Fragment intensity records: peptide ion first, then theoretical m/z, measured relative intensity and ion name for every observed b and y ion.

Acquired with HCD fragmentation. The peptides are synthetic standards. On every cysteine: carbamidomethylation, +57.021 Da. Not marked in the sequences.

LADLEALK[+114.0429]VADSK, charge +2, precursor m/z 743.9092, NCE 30
147.113 (120) [y1+]  185.128 (250) [b2+]  234.145 (400) [y2+]
300.155 (1000) [b3+]  349.172 (220) [y3+]  413.239 (150) [b4+]
420.209 (340) [y4+]  519.277 (430) [y5+]  537.793 (40) [y9++]
542.282 (180) [b5+]  594.335 (60) [y10++]  613.319 (210) [b6+]
651.849 (100) [y11++]  687.367 (150) [y12++]  726.403 (120) [b7+]
761.415 (620) [y6+]  874.499 (560) [y7+]  945.536 (870) [y8+]
968.541 (90) [b8+]  1067.609 (40) [b9+]  1074.579 (740) [y9+]
1138.647 (50) [b10+]  1187.663 (230) [y10+]  1302.690 (180) [y11+]
1373.727 (60) [y12+]

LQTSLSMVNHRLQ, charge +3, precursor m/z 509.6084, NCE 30
147.076 (80) [y1+]  242.150 (340) [b2+]  260.160 (20) [y2+]
277.164 (20) [y4++]  334.185 (40) [y5++]  343.198 (40) [b3+]
383.720 (40) [y6++]  416.262 (80) [y3+]  449.240 (60) [y7++]
492.756 (240) [y8++]  549.298 (160) [y9++]  553.320 (120) [y4+]
592.814 (250) [y10++]  634.332 (100) [b11++]  643.338 (1000) [y11++]
667.363 (300) [y5+]  707.367 (120) [y12++]  766.432 (190) [y6+]
897.472 (100) [y7+]  984.504 (180) [y8+]  1097.588 (30) [y9+]
1184.620 (10) [y10+]

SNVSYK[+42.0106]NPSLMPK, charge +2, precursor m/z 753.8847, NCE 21
147.113 (50) [y1+]  202.082 (540) [b2+]  244.166 (640) [y2+]
301.151 (390) [b3+]  375.206 (270) [y3+]  388.183 (170) [b4+]
478.765 (30) [y8++]  488.290 (30) [y4+]  551.246 (60) [b5+]
560.297 (70) [y9++]  575.322 (10) [y5+]  603.813 (140) [y10++]
653.347 (420) [y11++]  672.375 (410) [y6+]  721.352 (160) [b6+]
786.418 (540) [y7+]  835.394 (160) [b7+]  956.523 (510) [y8+]
1019.479 (10) [b9+]  1119.587 (440) [y9+]  1132.563 (120) [b10+]
1206.619 (1000) [y10+]  1263.604 (330) [b11+]  1305.687 (80) [y11+]

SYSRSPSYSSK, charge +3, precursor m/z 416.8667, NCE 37
147.113 (1000) [y1+]  234.145 (970) [y2+]  251.103 (303) [b2+]
321.177 (636) [y3+]  484.240 (303) [y4+]  494.236 (151) [b4+]
499.749 (576) [y9++]  571.272 (242) [y5+]  668.325 (121) [y6+]
678.321 (576) [b6+]  765.353 (394) [b7+]

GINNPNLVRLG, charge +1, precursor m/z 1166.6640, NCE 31
345.224 (260) [y3+]  399.199 (240) [b4+]  444.293 (360) [y4+]
496.251 (100) [b5+]  557.377 (280) [y5+]  610.294 (200) [b6+]
723.378 (610) [b7+]  768.473 (1000) [y7+]  822.447 (410) [b8+]
882.516 (430) [y8+]  978.548 (920) [b9+]  996.559 (120) [y9+]
1091.632 (550) [b10+]

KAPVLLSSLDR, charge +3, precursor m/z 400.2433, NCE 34
175.119 (700) [y1+]  200.139 (40) [b2+]  245.635 (20) [y4++]
289.151 (20) [y5++]  290.146 (150) [y2+]  297.192 (30) [b3+]
355.234 (20) [b7++]  396.261 (350) [b4+]  403.230 (240) [y3+]
490.262 (410) [y4+]  509.345 (440) [b5+]  577.294 (1000) [y5+]
622.429 (40) [b6+]  690.378 (160) [y6+]

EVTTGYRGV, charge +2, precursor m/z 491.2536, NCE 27
175.108 (90) [y2+]  229.118 (220) [b2+]  326.674 (90) [y6++]
330.166 (30) [b3+]  331.209 (70) [y3+]  377.198 (160) [y7++]
494.272 (150) [y4+]  551.294 (850) [y5+]  652.341 (570) [y6+]
753.389 (1000) [y7+]  852.457 (10) [y8+]

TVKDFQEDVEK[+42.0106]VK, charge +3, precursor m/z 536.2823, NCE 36
147.113 (270) [y1+]  201.123 (330) [b2+]  246.181 (320) [y2+]
329.218 (30) [b3+]  416.287 (540) [y3+]  444.245 (230) [b4+]
482.225 (20) [b8++]  545.329 (1000) [y4+]  591.314 (200) [b5+]
644.398 (560) [y5+]  703.862 (290) [y11++]  719.372 (140) [b6+]
759.425 (640) [y6+]  888.467 (390) [y7+]  963.442 (200) [b8+]
1278.621 (110) [y10+]

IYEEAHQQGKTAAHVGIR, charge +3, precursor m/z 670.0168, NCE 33
175.119 (310) [y1+]  277.155 (524) [b2+]  291.180 (190) [y5++]
345.224 (452) [y3+]  412.741 (143) [y8++]  444.293 (357) [y4+]
581.352 (262) [y5+]  633.357 (119) [y12++]  652.389 (476) [y6+]
701.887 (500) [y13++]  723.426 (405) [y7+]  737.405 (428) [y14++]
743.336 (119) [b6+]  801.927 (310) [y15++]  824.474 (738) [y8+]
866.448 (1000) [y16++]  917.466 (95) [b17++]  947.980 (857) [y17++]
952.569 (119) [y9+]  1009.590 (428) [y10+]  1137.649 (405) [y11+]
1265.707 (167) [y12+]

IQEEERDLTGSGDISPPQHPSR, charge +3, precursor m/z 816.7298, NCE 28
175.119 (59) [y1+]  242.150 (206) [b2+]  248.635 (29) [y4++]
359.204 (294) [y3+]  361.191 (147) [y6++]  371.193 (29) [b3+]
409.717 (971) [y7++]  453.233 (265) [y8++]  496.263 (59) [y4+]
557.772 (29) [b9++]  715.823 (235) [b13++]  721.374 (294) [y6+]
785.379 (59) [b6+]  815.881 (88) [b15++]  818.427 (1000) [y7+]
905.459 (529) [y8+]  910.456 (29) [y17++]  1013.490 (88) [b8+]
1018.543 (88) [y9+]  1045.493 (29) [b19++]  1104.020 (206) [y20++]
1114.537 (118) [b9+]  1133.570 (29) [y10+]  1168.049 (29) [y21++]
1171.559 (59) [b10+]  1258.591 (59) [b11+]  1430.639 (323) [b13+]
1543.724 (88) [b14+]  1630.755 (206) [b15+]

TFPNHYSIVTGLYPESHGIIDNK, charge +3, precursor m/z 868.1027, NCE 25
261.156 (375) [y2+]  555.283 (500) [y10++]  609.301 (250) [b11++]
636.815 (250) [y11++]  665.843 (250) [b12++]  1109.559 (1000) [y10+]
1171.576 (250) [b21++]  1177.592 (500) [y21++]  1217.595 (125) [b11+]
1272.622 (125) [y11+]  1330.679 (250) [b12+]  1493.742 (125) [b13+]

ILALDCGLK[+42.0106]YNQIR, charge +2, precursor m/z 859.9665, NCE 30
175.119 (220) [y1+]  227.175 (870) [b2+]  288.203 (140) [y2+]
298.213 (830) [b3+]  411.297 (60) [b4+]  416.262 (120) [y3+]
526.324 (110) [b5+]  530.305 (380) [y4+]  597.308 (160) [y9++]
654.822 (80) [y10++]  686.354 (20) [b6+]  693.368 (700) [y5+]
711.364 (90) [y11++]  743.376 (80) [b7+]  746.882 (80) [y12++]
803.424 (40) [y13++]  856.460 (50) [b8+]  863.473 (730) [y6+]
976.557 (220) [y7+]  1026.565 (40) [b9+]  1033.579 (670) [y8+]
1193.609 (670) [y9+]  1308.636 (1000) [y10+]  1421.721 (370) [y11+]
1492.758 (390) [y12+]

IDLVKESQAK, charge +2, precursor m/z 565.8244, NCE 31
147.113 (210) [y1+]  218.150 (140) [y2+]  229.118 (420) [b2+]
342.202 (550) [b3+]  345.693 (100) [y6++]  395.227 (110) [y7++]
433.241 (170) [y4+]  441.271 (90) [b4+]  451.769 (620) [y8++]
509.282 (900) [y9++]  562.283 (390) [y5+]  690.378 (1000) [y6+]
789.446 (520) [y7+]  902.531 (250) [y8+]  913.499 (60) [b8+]
984.536 (60) [b9+]  1017.557 (190) [y9+]